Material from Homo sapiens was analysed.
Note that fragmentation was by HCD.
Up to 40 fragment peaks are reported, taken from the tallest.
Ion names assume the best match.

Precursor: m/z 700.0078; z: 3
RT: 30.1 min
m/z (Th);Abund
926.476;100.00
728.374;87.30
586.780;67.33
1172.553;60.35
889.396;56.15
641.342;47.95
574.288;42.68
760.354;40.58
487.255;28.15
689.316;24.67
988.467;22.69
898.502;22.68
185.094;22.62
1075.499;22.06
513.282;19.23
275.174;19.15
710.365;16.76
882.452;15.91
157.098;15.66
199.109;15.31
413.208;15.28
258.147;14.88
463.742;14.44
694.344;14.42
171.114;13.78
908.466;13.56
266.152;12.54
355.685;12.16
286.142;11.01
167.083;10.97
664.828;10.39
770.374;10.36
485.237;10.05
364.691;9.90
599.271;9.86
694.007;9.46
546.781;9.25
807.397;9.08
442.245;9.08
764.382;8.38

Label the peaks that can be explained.
275.174	y2 +QK
487.255	y4 +PD
574.288	y5 +S
689.316	y6 +D
760.354	y7 +A
889.396	y8 +E
988.467	y9 +V
1075.499	y10 +S
1172.553	y11 +P
586.780	y11 2+
442.245	b4
513.282	b5 +A
641.342	b6 +Q
728.374	b7 +S
364.691	b7 2+
926.476	b9 +PT
463.742	b9 2+
258.147	y2-NH3
710.365	b7-H2O
355.685	b7-H2O 2+
908.466	b9-H2O
546.781	b11-H2O 2+
694.007	prec-H2O 3+
694.344	prec-NH3 3+
157.098	int(SP-CO)
167.083	int(SP-H2O)
171.114	int(PT-CO)
185.094	int(SP)
199.109	int(PT)
286.142	int(SPT)
413.208	int(PSVE)
485.237	int(PTAQS)
599.271	int(PSVEAD)

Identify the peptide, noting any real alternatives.
- RSPTAQSPTPSVEADSPDQK - 99%

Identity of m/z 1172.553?
The ion at m/z 1172.553 is y11, corresponding to the last 11 residues (PSVEADSPDQK), charge 1+.